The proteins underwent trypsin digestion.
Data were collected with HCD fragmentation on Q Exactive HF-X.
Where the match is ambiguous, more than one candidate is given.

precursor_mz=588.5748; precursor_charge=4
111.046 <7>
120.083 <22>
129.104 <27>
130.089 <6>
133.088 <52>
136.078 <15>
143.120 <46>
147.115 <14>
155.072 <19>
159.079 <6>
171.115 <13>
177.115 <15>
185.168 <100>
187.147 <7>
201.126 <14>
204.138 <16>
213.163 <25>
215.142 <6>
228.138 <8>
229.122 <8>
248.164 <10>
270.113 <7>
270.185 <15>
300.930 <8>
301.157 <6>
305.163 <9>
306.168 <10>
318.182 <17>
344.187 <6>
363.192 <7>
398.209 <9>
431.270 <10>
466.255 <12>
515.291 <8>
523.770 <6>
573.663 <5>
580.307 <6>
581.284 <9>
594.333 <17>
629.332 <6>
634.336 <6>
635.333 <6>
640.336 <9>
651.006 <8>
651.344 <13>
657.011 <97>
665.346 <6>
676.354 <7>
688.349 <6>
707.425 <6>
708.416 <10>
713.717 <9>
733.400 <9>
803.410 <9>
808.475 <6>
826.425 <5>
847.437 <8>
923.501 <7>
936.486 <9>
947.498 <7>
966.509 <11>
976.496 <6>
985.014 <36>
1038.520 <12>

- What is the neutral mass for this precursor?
  From (m/z − 1.00728) × 4 we get 2350.270 Da.

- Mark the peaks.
  147.115 is y1 | 204.138 is y2 | 318.182 is y3 | 431.270 is y4 | 594.333 is y5 | 707.425 is y6 | 808.475 is y7 | 923.501 is y8 | 1038.520 is y9 | 665.346 is y11++ | 936.486 is y16++ | 985.014 is y17++ | 657.011 is y17+++ | 713.717 is y19+++ | 213.163 is b2 | 270.185 is b3 | 129.104 is y1-H2O | 130.089 is y1-NH3 | 301.157 is y3-NH3 | 976.496 is y17-NH3++ | 185.168 is a2 | 143.120 is internal IG-CO | 171.115 is internal IG | 187.147 is internal TL-CO | 215.142 is internal TL | 228.138 is internal IN | 270.113 is internal PGD | 398.209 is internal PGDK | 640.336 is internal PGDKLE | 136.078 is Y immonium

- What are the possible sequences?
  VIGLPGDKLEYKDDTLYINGK - 0.99

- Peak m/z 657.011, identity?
  Peak m/z 657.011 -> y17+++: the last 17 residues (PGDKLEYKDDTLYINGK), charge 3+.

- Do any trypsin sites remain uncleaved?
  Yes, 2; the enzyme did not cut after K8 and K12.

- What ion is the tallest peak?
  Identity of m/z 185.168: a2 - the first 2 residues (VI), charge 1+, minus CO.